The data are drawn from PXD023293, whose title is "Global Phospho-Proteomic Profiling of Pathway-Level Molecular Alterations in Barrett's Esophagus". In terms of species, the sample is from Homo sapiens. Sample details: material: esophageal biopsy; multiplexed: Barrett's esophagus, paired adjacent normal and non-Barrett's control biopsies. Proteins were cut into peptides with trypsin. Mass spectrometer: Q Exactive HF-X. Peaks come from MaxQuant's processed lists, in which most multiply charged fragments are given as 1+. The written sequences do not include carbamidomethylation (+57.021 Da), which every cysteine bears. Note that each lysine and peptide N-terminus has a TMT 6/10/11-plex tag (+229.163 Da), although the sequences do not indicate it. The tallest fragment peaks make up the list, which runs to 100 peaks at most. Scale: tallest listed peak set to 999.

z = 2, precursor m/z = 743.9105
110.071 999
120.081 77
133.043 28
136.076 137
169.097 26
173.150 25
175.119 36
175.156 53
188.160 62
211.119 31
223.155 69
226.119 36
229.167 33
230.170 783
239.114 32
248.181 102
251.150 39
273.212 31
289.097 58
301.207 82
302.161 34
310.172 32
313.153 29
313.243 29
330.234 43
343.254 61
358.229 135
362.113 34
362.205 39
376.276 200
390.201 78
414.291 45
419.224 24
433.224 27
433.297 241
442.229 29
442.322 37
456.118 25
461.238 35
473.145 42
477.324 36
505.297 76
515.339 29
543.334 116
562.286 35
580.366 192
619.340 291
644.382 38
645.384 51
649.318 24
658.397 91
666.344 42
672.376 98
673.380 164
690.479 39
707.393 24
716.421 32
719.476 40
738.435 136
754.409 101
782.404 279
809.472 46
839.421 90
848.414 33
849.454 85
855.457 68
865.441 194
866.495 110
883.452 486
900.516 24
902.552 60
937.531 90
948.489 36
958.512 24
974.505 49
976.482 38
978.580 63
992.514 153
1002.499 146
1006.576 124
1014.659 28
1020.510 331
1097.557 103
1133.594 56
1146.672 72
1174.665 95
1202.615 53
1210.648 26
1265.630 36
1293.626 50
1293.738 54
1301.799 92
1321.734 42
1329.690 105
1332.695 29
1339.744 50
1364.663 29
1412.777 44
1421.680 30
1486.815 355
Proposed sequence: CATSKPAFF
ID confidence: 75%
Neutral mass: 1485.806 Da
Peak labels: whole tag (230.17); precursor (1486.82); b5 (1006.58); b7 (1174.67); b1 (390.20); immonium F (120.08); a7 (1146.67); a5 (978.58); a8 (1293.74); b8 (1321.73); a1 (362.21); b3 (562.29); b2 (461.24); y2 (313.15); immonium C(cam) (133.04); b4 (649.32)